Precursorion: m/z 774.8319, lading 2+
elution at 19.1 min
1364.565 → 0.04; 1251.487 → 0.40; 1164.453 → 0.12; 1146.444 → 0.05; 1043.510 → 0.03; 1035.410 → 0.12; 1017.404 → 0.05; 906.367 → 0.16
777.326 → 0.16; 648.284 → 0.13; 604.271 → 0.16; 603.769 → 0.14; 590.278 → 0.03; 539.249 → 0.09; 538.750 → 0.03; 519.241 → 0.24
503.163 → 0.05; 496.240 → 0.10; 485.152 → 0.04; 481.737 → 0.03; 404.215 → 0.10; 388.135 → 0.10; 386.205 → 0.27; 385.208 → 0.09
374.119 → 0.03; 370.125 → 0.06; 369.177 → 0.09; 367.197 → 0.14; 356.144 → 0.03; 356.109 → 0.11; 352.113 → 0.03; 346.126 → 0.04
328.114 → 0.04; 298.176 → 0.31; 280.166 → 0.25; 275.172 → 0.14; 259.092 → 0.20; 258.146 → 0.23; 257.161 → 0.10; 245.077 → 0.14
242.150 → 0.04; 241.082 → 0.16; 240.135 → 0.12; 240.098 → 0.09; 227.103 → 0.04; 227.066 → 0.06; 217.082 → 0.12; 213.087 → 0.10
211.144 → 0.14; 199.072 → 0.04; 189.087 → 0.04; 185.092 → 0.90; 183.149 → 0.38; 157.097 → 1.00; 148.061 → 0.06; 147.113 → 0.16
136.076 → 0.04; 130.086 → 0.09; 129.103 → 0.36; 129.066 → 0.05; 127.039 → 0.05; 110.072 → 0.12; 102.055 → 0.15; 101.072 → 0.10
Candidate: SPLSEEEEEDEQK
Estimated confidence: 0.99
Modifications: none | Chemical formula: C62H97N15O31 | Monoisotopic mass: 1547.6475 Da | Explained intensity: 84% | From protein: Transmembrane protein 87A (TMEM87A, Q8NBN3) | Measured neutral mass: 1547.649 Da | Order not fixed by the main ion series: S1-P2
Assignments:
1364.565 → 0.04 [y11]; 1251.487 → 0.40 [y10]; 1164.453 → 0.12 [y9]; 1146.444 → 0.05 [y9-H2O]; 1043.510 → 0.03 [unknown]; 1035.410 → 0.12 [y8]; 1017.404 → 0.05 [y8-H2O]; 906.367 → 0.16 [y7]
777.326 → 0.16 [y6]; 648.284 → 0.13 [y5]; 604.271 → 0.16 [unknown]; 603.769 → 0.14 [unknown]; 590.278 → 0.03 [unknown]; 539.249 → 0.09 [unknown]; 538.750 → 0.03 [unknown]; 519.241 → 0.24 [y4]
503.163 → 0.05 [int(EEED)]; 496.240 → 0.10 [b5-H2O]; 485.152 → 0.04 [unknown]; 481.737 → 0.03 [unknown]; 404.215 → 0.10 [y3]; 388.135 → 0.10 [int(EEE)]; 386.205 → 0.27 [y3-H2O]; 385.208 → 0.09 [b4]
374.119 → 0.03 [int(EED)]; 370.125 → 0.06 [int(EEE-H2O)]; 369.177 → 0.09 [unknown]; 367.197 → 0.14 [b4-H2O]; 356.144 → 0.03 [unknown]; 356.109 → 0.11 [int(EED-H2O)]; 352.113 → 0.03 [unknown]; 346.126 → 0.04 [int(SEE)]
328.114 → 0.04 [int(SEE-H2O)]; 298.176 → 0.31 [b3]; 280.166 → 0.25 [b3-H2O]; 275.172 → 0.14 [y2]; 259.092 → 0.20 [int(EE)]; 258.146 → 0.23 [y2-NH3]; 257.161 → 0.10 [y2-H2O]; 245.077 → 0.14 [int(ED)]
242.150 → 0.04 [unknown]; 241.082 → 0.16 [int(EE-H2O)]; 240.135 → 0.12 [unknown]; 240.098 → 0.09 [unknown]; 227.103 → 0.04 [unknown]; 227.066 → 0.06 [int(ED-H2O)]; 217.082 → 0.12 [int(SE)]; 213.087 → 0.10 [unknown]
211.144 → 0.14 [int(PL)]; 199.072 → 0.04 [int(SE-H2O)]; 189.087 → 0.04 [int(SE-CO)]; 185.092 → 0.90 [b2]; 183.149 → 0.38 [int(PL-CO)]; 157.097 → 1.00 [a2]; 148.061 → 0.06 [unknown]; 147.113 → 0.16 [y1]
136.076 → 0.04 [unknown]; 130.086 → 0.09 [y1-NH3]; 129.103 → 0.36 [y1-H2O]; 129.066 → 0.05 [unknown]; 127.039 → 0.05 [unknown]; 110.072 → 0.12 [unknown]; 102.055 → 0.15 [imm E]; 101.072 → 0.10 [imm Q]

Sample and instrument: organism=Homo sapiens. The sample: strain: EBV-transformed B-lymphoblastoid cell line; material: cells; medium: RPMI with 10% fetal calf serum; extract: HLA-DQ bound peptides, anti-DQ affinity purification and acid elution; method: nano-LC C18, Q Exactive data-dependent acquisition, positive mode. Note that fragmentation was by HCD.